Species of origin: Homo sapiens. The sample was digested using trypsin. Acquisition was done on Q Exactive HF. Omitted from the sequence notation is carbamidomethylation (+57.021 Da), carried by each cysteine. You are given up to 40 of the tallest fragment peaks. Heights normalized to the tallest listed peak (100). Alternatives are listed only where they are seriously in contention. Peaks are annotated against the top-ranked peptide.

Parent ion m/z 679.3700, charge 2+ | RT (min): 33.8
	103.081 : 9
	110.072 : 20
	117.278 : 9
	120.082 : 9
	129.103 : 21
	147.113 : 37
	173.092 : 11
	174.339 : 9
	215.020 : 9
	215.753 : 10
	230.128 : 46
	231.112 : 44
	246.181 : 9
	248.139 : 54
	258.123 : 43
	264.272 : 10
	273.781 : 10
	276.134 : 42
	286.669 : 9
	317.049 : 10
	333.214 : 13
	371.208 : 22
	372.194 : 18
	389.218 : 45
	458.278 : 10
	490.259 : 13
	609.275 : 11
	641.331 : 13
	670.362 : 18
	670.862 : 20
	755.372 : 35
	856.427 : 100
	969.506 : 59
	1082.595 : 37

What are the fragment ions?
y1 +K	147.11
y2 +V	246.18
y3 +S	333.21
y6 +NGH	641.33
y7 +N	755.37
y8 +T	856.43
y9 +L	969.51
y10 +L	1082.60
b2 +QF	276.13
b3 +L	389.22
y1-H2O	129.10
b2-H2O	258.12
b3-H2O	371.21
b3-NH3	372.19
a2	248.14
precursor-H2O++	670.36
immonium H	110.07
immonium F	120.08
precursor-H2O++ 13C	670.86

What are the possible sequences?
QFLLTNNGHSVK
Confidence in the match: probable, 90%